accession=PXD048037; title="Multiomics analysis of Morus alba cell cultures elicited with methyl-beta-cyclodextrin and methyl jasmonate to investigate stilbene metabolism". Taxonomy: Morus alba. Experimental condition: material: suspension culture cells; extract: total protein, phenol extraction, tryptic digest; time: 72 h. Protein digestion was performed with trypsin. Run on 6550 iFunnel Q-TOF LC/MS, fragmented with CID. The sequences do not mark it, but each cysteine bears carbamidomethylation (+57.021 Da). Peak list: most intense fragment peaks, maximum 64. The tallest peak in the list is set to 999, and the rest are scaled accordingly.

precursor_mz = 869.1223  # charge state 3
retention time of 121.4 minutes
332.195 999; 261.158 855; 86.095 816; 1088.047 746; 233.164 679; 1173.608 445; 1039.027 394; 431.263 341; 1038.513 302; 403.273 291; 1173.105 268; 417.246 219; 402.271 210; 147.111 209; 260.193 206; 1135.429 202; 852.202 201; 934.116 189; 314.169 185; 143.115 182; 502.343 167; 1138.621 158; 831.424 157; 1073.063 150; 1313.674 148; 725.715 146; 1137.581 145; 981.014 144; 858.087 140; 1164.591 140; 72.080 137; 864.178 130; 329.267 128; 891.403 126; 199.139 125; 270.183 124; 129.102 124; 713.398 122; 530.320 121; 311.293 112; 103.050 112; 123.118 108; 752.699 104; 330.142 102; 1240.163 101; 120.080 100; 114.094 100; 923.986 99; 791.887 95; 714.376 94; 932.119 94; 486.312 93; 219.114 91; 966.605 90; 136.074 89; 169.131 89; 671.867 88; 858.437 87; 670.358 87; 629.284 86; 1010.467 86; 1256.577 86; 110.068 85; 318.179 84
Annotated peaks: 332.195 (b3), 261.158 (b2), 86.095 (imm L/I), 1088.047 (y19++), 233.164 (a2), 1173.608 (y21++ isotope), 431.263 (b4), 1038.513 (y18++), 1173.105 (y21++), 417.246 (internal-FAVV), 402.271 (y4), 147.111 (y1), 260.193 (y2), 314.169 (internal-VVD), 831.424 (y22+++), 1137.581 (y20++), 981.014 (y17++), 1164.591 (b21-H2O++), 72.080 (imm V), 270.183 (internal-AVV), 129.102 (y1-H2O), 713.398 (y13++), 120.080 (imm F), 219.114 (internal-FA), 858.437 (y15-NH3++), 318.179 (internal-FAV)
Peptide matches: {"LFAVVDDIFCLFNGHIENVAALK": "high"}
Theoretical neutral mass: 2604.3410 Da
Precursor error: +1.5 ppm
Backbone bonds with an ion: 10 of 22